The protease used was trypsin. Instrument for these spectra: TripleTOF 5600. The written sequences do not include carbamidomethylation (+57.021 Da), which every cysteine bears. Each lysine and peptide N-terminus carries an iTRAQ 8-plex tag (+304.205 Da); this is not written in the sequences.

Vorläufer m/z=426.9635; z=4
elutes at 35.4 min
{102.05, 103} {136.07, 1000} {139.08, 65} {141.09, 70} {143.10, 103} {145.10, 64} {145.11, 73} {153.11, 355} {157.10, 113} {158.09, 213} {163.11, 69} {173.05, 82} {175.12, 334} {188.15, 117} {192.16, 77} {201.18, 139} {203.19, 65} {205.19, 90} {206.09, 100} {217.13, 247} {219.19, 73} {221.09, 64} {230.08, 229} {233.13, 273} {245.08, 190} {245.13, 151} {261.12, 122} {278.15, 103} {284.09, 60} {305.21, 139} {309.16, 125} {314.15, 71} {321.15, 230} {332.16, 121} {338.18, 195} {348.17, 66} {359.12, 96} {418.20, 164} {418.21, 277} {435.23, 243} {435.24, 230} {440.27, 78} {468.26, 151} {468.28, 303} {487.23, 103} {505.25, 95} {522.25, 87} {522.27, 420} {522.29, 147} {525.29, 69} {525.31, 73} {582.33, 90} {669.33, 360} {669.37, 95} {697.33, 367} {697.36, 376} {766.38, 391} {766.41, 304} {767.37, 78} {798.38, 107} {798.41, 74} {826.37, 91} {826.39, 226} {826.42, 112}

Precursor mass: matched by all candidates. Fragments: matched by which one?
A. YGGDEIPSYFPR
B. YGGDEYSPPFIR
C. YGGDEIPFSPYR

C = YGGDEIPFSPYR.

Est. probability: 99%
Explained peaks: 175.12: y1+; 338.18: y2+; 435.23: y3+; 522.27: y4+; 669.33: y5+; 766.38: y6+; 468.28: b1+; 582.33: b3+; 697.36: b4+; 826.39: b5+; 158.09: y1-NH3+; 321.15: y2-NH3+; 418.21: y3-NH3+; 173.05: internal GD; 217.13: internal PF-CO; 230.08: internal GGD; 233.13: internal PY-CO; 245.08: internal DE; 245.13: internal PF; 261.12: internal PY; 332.16: internal PFS; 359.12: internal GGDE; 102.05: immonium E; 136.07: immonium Y